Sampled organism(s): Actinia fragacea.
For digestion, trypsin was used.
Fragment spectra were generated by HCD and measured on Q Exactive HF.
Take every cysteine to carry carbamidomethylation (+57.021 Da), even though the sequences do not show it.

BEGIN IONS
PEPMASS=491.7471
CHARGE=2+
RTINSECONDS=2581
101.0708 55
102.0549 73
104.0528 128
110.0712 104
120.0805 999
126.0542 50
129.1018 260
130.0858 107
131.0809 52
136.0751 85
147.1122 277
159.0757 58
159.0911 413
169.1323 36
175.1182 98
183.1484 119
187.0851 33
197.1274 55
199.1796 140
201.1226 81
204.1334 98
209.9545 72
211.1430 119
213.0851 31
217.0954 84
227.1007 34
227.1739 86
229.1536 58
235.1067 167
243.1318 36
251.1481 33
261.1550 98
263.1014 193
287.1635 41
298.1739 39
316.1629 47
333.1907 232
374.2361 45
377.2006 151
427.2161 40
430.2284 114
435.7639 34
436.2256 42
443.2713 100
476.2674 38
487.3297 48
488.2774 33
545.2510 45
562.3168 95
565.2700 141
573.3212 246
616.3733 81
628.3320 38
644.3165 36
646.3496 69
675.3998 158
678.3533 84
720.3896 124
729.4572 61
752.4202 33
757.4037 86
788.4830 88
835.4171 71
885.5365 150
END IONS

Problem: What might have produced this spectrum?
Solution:
  FDFPVTEK (confident, 99%)

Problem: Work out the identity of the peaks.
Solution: 102.0549: E immonium, 120.0805: F immonium, 129.1018: y1-H2O, 130.0858: y1-NH3, 147.1122: y1, 235.1067: a2, 263.1014: b2, 287.1635: y5++, 298.1739: int PVT, 377.2006: y3, 427.2161: int PVTE, 476.2674: y4, 573.3212: y5, 720.3896: y6, 835.4171: y7

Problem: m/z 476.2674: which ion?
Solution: That peak, m/z 476.2674, is y4: the last 4 residues (VTEK), charge 1+.

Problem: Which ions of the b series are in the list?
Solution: b2.

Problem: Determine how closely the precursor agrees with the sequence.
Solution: Compared with the calculated m/z (491.7477), the error amounts to -1.1 ppm.